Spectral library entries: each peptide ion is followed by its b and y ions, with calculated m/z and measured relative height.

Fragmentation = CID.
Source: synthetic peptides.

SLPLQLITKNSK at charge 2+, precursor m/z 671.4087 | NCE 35
571.35/1000 y10^2;803.50/90 y7;577.33/78 y5;
690.41/75 y6;1141.69/69 y10;931.56/52 y8;
348.19/33 y3;652.40/25 b6;627.89/25 y11^2;
466.28/24 y8^2;476.28/22 y4;1044.64/19 y9;
1195.70/19 b11;539.32/16 b5;522.82/13 y9^2;
1108.67/13 b10;765.49/10 b7;234.14/10 y2;
598.36/10 b11^2;866.53/7 b8;201.12/7 b2;
298.18/6 b3;411.26/6 b4;994.63/5 b9;
554.84/4 b10^2;497.82/3 b9^2;402.25/2 y7^2

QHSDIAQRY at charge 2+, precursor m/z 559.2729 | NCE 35
537.28/1000 y4;852.42/752 y7;468.18/500 b4;
468.74/500 b8^2;650.36/329 y5;466.24/274 y3;
338.18/243 y2;765.39/194 y6;269.14/165 y4^2;
182.08/136 y1;266.12/136 b2;495.24/117 y8^2;
936.46/83 b8;581.27/76 b5;652.30/60 b6;
780.36/41 b7;353.16/36 b3;291.14/36 b5^2

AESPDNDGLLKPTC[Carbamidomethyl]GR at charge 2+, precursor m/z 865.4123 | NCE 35
590.27/1000 y5;765.37/655 y14^2;1001.56/454 y9;
721.86/420 y13^2;718.37/326 y6;615.82/207 y11^2;
831.45/193 y7;786.29/143 b8;729.27/109 b7;
1012.46/109 b10;1140.55/98 b11;1230.63/59 y11;
501.28/58 y9^2;899.37/50 b9;1116.58/50 y10;
673.33/31 y12^2;392.17/25 y3;493.22/25 y4;
1442.71/24 y13;944.53/24 y8;500.20/22 b5;
778.36/17 b15^2;1555.71/13 b15;614.24/11 b6;
288.12/10 b3;1345.65/10 y12;385.17/8 b4;
1237.61/6 b12;619.31/5 b12^2;1338.65/5 b13;
1498.68/4 b14;1529.74/2 y14

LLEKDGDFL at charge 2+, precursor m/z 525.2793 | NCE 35
823.38/1000 y7;227.18/284 b2;918.46/222 b8;
459.73/162 b8^2;771.39/108 b7;694.34/107 y6;
279.17/66 y2;936.47/53 y8;356.22/50 b3;
468.74/42 y8^2;566.25/21 y5;484.31/16 b4;
386.20/15 b7^2;394.20/15 y3;599.34/14 b5;
656.36/11 b6;451.22/11 y4;412.20/3 y7^2;
347.67/1 y6^2;300.17/1 b5^2

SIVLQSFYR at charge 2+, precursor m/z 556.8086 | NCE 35
912.49/1000 y7;700.34/710 y5;813.43/707 y6;
572.28/617 y4;456.75/596 y7^2;300.19/456 b3;
201.12/313 b2;413.28/288 b4;485.25/210 y3;
338.18/209 y2;541.33/183 b5;628.37/98 b6;
938.50/73 b8;775.43/71 b7;175.12/44 y1;
513.29/38 y8^2;350.67/24 y5^2;407.22/22 y6^2;
1025.58/1 y8

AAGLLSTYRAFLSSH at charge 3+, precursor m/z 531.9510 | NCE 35
726.39/1000 y13^2;641.33/470 y11^2;584.79/281 y10^2;
426.27/108 b5;313.19/88 b4;541.27/59 y9^2;
697.88/53 y12^2;467.26/52 b9^2;761.90/44 y14^2;
490.75/43 y8^2;661.33/33 y6;513.30/30 b6;
632.86/28 b12^2;576.31/25 b11^2;200.10/25 b3;
502.78/24 b10^2;443.22/24 y4;409.22/18 y7^2;
590.29/16 y5;330.14/10 y3;614.35/8 b7;
243.11/5 y2;676.37/5 b13^2;156.08/5 y1;
777.41/4 b8;1004.55/2 b10;331.17/1 y6^2;
1151.62/1 b11;295.65/1 y5^2;222.12/1 y4^2;
933.52/1 b9

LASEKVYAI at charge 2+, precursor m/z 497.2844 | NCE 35
809.44/1000 y7;862.47/566 b8;791.43/297 b7;
185.13/257 b2;431.74/175 b8^2;396.22/154 b7^2;
203.14/142 y2;628.37/110 b6;405.22/95 y7^2;
880.48/83 y8;366.20/83 y3;593.37/67 y5;
722.41/58 y6;465.27/42 y4;401.20/37 b4;
529.30/31 b5;272.16/31 b3;440.74/25 y8^2;
297.19/1 y5^2;361.71/1 y6^2;265.15/1 b5^2

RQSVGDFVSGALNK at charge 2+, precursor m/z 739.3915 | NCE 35
643.32/1000 b6;1104.54/985 b11;1217.63/741 b12;
889.45/730 b8;835.47/718 y8;589.33/454 y6;
1331.67/288 b13;976.48/246 b9;790.38/246 b7;
552.78/148 b11^2;1033.51/148 b10;261.16/145 y2;
445.23/131 b8^2;445.28/131 y4;374.24/122 y3;
502.30/122 y5;1007.52/97 y10;688.40/91 y7;
1193.62/66 y12;517.26/62 b10^2;471.27/60 b4;
1106.58/54 y11;1321.67/49 y13;528.29/47 b5;
285.17/46 b2;609.32/45 b12^2;666.34/44 b13^2;
372.20/29 b3;661.34/21 y13^2;950.49/18 y9;
504.26/17 y10^2;597.31/13 y12^2;418.24/2 y8^2

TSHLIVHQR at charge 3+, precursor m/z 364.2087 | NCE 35
451.77/1000 y7^2;495.29/406 y8^2;303.18/224 y2;
440.24/191 y3;270.16/187 y4^2;383.24/178 y6^2;
220.62/177 y3^2;326.15/141 b3;326.19/141 b6^2;
326.70/141 y5^2;175.12/95 y1;439.23/95 b4;
189.09/77 b2;652.39/73 y5;458.75/60 b8^2;
539.30/58 y4;552.31/51 b5;276.66/38 b5^2;
651.38/20 b6;765.47/17 y6

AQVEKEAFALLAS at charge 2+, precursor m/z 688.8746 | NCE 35
636.35/1000 b12^2;600.83/834 b11^2;544.29/442 b10^2;
1087.58/223 b10;974.49/113 b9;903.46/87 b8;
756.39/68 b7;487.75/59 b9^2;621.36/37 y6;
290.17/35 y3;556.31/35 b5;1200.66/32 b11;
403.26/32 y4;474.29/24 y5;428.21/21 b4;
1177.65/16 y11;1078.58/13 y10;299.17/12 b3;
949.54/6 y9;200.10/6 b2;475.27/5 y9^2;
589.33/5 y11^2;821.44/3 y8;452.23/2 b8^2;
653.36/2 y12^2;343.18/1 b6^2;1271.70/1 b12

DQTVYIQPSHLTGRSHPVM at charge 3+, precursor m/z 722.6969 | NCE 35
861.94/1000 y15^2;962.00/536 y17^2;911.48/392 y16^2;
659.84/134 y12^2;780.41/130 y14^2;607.27/68 b5;
244.09/61 b2;444.21/53 b4;848.41/51 b7;
692.35/47 b12^2;346.18/44 y3;611.31/40 y11^2;
1134.58/35 y10;345.14/33 b3;910.96/32 b16^2;
1026.03/30 y18^2;585.28/28 b10^2;884.44/27 y8;
242.12/25 y4^2;783.39/23 y7;842.43/21 b15^2;
483.24/17 y4;959.48/17 b17^2;997.52/16 y9;
1032.50/16 b9;1221.62/15 y11;945.47/15 b8;
392.20/13 y7^2;570.27/13 y5;798.91/12 b14^2;
1318.67/10 y12;249.13/9 y2;499.27/8 y9^2;
726.37/4 y6;1282.64/3 b11;1440.71/1 b13

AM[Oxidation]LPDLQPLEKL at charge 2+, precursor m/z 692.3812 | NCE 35
599.38/1000 y5;1052.60/935 y9;785.39/699 b7;
1124.57/421 b10;583.34/340 y10^2;332.16/281 b3;
1165.68/227 y10;260.20/215 y2;657.33/187 b6;
626.83/155 b11^2;219.08/143 b2;995.52/105 b9;
840.52/84 y7;389.24/68 y3;727.43/59 y6;
526.80/51 y9^2;544.24/40 b5;955.55/28 y8;
656.86/22 y11^2;502.32/20 y4;882.44/15 b8;
429.22/7 b4;478.28/2 y8^2;1252.66/2 b11

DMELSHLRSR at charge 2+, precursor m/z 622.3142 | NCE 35
564.80/1000 y9^2;434.76/196 y7^2;499.28/40 y8^2;
1069.51/29 b9;982.48/29 b8;376.12/28 b3;
755.43/28 y6;576.23/25 b5;826.38/22 b7;
531.34/22 y4;535.26/20 b9^2;378.22/20 y6^2;
334.70/19 y5^2;262.15/17 y2;713.29/17 b6;
491.74/15 b8^2;489.20/13 b4;418.25/13 y3;
668.40/12 y5;247.07/11 b2;868.51/11 y7;
357.15/7 b6^2;413.69/6 b7^2;997.55/5 y8;
175.12/4 y1